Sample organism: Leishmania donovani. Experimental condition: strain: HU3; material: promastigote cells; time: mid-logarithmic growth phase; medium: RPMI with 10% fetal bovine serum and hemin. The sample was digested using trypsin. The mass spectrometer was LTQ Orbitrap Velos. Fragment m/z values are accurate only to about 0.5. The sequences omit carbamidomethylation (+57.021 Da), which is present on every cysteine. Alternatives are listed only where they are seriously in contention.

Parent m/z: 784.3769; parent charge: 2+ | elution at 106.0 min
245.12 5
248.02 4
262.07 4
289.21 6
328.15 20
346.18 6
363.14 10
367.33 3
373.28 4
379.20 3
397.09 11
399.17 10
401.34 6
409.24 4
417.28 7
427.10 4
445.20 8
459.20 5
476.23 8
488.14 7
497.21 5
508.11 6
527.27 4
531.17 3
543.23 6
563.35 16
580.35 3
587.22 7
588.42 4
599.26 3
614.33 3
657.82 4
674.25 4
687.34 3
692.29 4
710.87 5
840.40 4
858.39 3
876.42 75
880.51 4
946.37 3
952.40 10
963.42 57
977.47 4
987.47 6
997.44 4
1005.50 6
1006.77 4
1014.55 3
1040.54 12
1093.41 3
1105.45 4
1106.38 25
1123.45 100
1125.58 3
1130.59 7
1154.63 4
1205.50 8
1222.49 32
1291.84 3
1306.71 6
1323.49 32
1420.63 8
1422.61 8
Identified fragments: y2 +DK at 262.07, y3 +T at 363.14, y4 +L at 476.23, y5 +S at 563.35, y8 +PSE at 876.42, y9 +S at 963.42, y10 +C at 1123.45, y11 +V at 1222.49, y12 +T at 1323.49, y13 +P at 1420.63, y13++ at 710.87, b2 +FP at 245.12, b3 +T at 346.18, b4 +V at 445.20, b9 at 1005.50, b11 +SL at 1205.50, y4-NH3 at 459.20, y9-NH3 at 946.37, y10-H2O at 1105.45, y10-NH3 at 1106.38, b3-H2O at 328.15, b4-H2O at 427.10, b5-H2O at 587.22, b9-H2O at 987.47, a4 at 417.28
Top hit: FPTVCSPSESLTDK (99%)
Molecular formula: C67H106N16O25S
Error: +10.0 ppm
Matched intensity: 70%
Bonds covered: 10 of 13
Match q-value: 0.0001
Species: Leishmania donovani
Order not fixed by the main ion series: P7-E9, D13-K14